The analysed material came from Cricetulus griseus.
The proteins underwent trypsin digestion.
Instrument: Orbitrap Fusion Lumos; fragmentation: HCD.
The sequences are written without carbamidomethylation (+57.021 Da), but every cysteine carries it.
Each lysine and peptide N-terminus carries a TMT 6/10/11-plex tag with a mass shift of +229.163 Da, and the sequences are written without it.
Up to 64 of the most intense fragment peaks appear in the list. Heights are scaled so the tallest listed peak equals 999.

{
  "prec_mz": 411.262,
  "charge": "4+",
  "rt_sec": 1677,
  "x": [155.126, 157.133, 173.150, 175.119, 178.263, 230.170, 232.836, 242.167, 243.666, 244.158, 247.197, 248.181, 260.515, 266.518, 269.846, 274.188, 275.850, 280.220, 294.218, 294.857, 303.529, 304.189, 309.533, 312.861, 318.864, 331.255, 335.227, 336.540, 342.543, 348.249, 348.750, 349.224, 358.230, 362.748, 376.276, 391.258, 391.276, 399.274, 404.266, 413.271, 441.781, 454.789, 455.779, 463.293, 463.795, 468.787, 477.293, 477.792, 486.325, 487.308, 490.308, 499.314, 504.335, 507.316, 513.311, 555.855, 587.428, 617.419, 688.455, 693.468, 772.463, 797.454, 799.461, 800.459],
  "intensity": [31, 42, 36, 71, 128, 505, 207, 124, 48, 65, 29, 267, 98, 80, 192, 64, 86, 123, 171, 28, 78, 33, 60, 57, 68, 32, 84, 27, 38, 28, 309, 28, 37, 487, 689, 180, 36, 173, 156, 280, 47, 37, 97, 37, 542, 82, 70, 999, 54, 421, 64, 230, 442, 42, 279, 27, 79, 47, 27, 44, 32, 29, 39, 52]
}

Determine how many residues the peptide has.
The peptide has 8 residues.

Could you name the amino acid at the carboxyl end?
K, lysine.

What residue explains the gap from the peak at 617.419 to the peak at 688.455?
Gap: 71.036 | Match: alanine (A) | Residue mass: 71.037

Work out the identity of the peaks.
y1 = 376.276 | y2 = 504.335 | y3 = 617.419 | y4 = 688.455 | b1 = 587.428 | b1++ = 294.218 | b2++ = 362.748 | b2+++ = 242.167 | b3++ = 413.271 | b3+++ = 275.850 | b4++ = 477.792 | b4+++ = 318.864 | b5++ = 513.311 | b5+++ = 342.543 | y2-H2O = 486.325 | y2-NH3 = 487.308 | y2-NH3++ = 244.158 | b3-H2O++ = 404.266 | b4-H2O++ = 468.787 | whole tag = 230.170

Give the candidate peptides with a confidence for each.
KHTEALQK, confident, 99%